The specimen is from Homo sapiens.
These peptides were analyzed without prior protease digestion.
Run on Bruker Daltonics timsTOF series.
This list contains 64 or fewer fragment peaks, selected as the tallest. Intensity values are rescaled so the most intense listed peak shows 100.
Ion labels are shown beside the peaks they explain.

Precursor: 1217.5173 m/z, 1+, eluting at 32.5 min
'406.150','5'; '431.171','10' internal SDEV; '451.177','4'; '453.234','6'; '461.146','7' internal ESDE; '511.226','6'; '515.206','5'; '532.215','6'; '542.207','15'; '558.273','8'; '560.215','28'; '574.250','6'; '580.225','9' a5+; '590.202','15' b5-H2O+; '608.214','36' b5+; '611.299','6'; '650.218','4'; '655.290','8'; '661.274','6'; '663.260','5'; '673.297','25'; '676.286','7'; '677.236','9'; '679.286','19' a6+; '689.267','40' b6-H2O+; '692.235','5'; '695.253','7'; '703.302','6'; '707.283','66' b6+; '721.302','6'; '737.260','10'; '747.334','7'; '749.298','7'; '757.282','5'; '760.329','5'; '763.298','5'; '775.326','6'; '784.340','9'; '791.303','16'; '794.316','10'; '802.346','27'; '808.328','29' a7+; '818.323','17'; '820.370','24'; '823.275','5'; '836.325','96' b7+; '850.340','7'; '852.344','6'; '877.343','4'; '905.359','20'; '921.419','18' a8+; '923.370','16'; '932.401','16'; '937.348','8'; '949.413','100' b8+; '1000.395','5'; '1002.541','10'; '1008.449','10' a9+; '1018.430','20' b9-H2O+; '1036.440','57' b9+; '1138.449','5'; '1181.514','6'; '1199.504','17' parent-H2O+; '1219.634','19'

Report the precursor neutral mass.
M = (m/z − 1.00728) × 1 = 1216.510 Da.

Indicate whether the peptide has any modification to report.
No.

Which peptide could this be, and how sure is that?
FESDEVELSY
Confidence: 99%

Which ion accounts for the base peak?
The ion observed at m/z 949.413 is b8+. It represents the first 8 residues (FESDEVEL), charge 1+.

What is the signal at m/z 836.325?
The signal at m/z 836.325 is annotated b7+: the first 7 residues (FESDEVE), charge 1+.